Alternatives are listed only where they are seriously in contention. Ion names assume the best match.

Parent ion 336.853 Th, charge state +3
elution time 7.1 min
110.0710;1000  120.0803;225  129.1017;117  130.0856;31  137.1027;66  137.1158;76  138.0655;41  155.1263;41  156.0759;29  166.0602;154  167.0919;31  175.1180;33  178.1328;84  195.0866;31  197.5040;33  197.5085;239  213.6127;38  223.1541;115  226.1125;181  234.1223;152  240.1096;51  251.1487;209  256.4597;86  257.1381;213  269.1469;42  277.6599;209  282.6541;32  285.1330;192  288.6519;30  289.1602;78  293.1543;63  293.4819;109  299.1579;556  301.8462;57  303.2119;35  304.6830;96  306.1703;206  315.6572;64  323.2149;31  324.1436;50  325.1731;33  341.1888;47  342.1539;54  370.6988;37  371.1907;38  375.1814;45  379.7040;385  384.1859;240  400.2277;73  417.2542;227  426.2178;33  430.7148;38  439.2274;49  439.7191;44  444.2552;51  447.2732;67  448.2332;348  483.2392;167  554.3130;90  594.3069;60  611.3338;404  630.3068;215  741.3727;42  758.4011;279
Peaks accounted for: 110.0710 -> imm(H); 120.0803 -> imm(F); 129.1017 -> y1-H2O; 130.0856 -> y1-NH3; 167.0919 -> internal GH-CO; 195.0866 -> internal GH; 223.1541 -> a2; 251.1487 -> b2; 257.1381 -> internal HF-CO; 269.1469 -> y4-NH3^2; 277.6599 -> y4^2; 285.1330 -> internal HF; 299.1579 -> y7^3; 303.2119 -> y2; 306.1703 -> y5^2; 342.1539 -> internal HFG; 371.1907 -> y6-NH3^2; 379.7040 -> y6^2; 400.2277 -> y3-NH3; 417.2542 -> y3; 439.7191 -> y7-NH3^2; 448.2332 -> y7^2; 554.3130 -> y4; 594.3069 -> y5-NH3; 611.3338 -> y5; 741.3727 -> y6-NH3; 758.4011 -> y6
Leading candidate: LHFGHNRK
How sure: 99%
Elemental formula: C45H69N17O10; Monoisotopic mass: 1007.5413 Da; Residues whose order the peaks leave open: R7-K8

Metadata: Sample origin: Homo sapiens. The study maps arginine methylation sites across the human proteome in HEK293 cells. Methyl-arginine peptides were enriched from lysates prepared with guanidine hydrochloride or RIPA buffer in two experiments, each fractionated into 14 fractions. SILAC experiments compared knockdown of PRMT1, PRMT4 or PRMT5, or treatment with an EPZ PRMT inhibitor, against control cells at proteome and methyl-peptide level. Peptides were generated by digestion with trypsin. Note that fragmentation was by HCD.